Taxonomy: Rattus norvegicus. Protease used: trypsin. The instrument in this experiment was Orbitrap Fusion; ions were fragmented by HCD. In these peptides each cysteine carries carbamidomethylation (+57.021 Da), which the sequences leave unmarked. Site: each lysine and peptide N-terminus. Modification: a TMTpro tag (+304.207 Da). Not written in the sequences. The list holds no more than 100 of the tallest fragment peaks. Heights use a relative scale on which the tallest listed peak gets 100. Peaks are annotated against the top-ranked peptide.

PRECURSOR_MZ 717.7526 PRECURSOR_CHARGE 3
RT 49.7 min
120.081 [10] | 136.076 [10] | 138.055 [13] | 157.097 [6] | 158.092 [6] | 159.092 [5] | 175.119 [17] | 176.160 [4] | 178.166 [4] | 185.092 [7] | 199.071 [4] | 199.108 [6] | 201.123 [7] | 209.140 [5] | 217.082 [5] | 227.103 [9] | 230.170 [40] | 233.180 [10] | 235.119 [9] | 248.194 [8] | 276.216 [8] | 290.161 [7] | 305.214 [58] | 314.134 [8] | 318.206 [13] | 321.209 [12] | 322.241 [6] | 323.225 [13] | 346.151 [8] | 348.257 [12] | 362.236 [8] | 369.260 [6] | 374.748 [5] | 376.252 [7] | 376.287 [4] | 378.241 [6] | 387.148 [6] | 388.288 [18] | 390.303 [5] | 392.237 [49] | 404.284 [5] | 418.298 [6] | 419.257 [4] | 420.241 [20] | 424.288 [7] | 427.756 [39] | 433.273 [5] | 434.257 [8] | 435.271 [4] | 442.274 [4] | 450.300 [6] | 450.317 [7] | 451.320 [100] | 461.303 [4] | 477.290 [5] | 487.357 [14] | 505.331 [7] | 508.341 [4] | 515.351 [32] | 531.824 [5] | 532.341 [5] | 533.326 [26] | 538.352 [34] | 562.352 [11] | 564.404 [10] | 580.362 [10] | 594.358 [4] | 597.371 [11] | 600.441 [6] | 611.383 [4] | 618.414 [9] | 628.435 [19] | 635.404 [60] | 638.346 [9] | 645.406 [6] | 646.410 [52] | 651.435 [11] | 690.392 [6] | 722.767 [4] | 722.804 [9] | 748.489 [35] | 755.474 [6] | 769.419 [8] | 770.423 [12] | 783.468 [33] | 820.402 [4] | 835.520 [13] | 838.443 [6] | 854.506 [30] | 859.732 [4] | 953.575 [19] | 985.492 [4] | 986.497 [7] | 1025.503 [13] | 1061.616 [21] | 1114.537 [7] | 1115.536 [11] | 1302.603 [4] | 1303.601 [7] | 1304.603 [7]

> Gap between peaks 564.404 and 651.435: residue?
It works out to 87.031, which fits serine (S) (residue mass 87.032).

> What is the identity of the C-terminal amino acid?
Lysine (K)

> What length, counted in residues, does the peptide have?
Its length is 14 residues.

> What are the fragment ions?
{"tag ion": 305.214, "int. PES": 314.134, "y_4++": 374.748, "b_4++": 392.237, "b_1": 420.241, "b_5++": 427.756, "int. LLHA": 435.271, "y_1": 451.320, "b_6++": 477.290, "a_2": 505.331, "b_2": 533.326, "y_2": 564.404, "a_3": 618.414, "b_3": 646.410, "y_3": 651.435, "y_4": 748.489, "a_4": 755.474, "b_4": 783.468, "y_5": 835.520, "b_5": 854.506, "b_6": 953.575, "y_7": 1061.616}

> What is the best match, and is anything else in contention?
DLLHAVHPESPSLK, 99%

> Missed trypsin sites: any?
None.

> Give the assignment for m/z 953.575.
The m/z 953.575 peak is b_6, meaning the first 6 residues (DLLHAV), charge 1+.

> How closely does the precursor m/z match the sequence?
Referenced to the computed m/z of 717.7521, the error is +0.7 ppm.

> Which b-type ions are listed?
b1, b2, b3, b4, b5 and b6.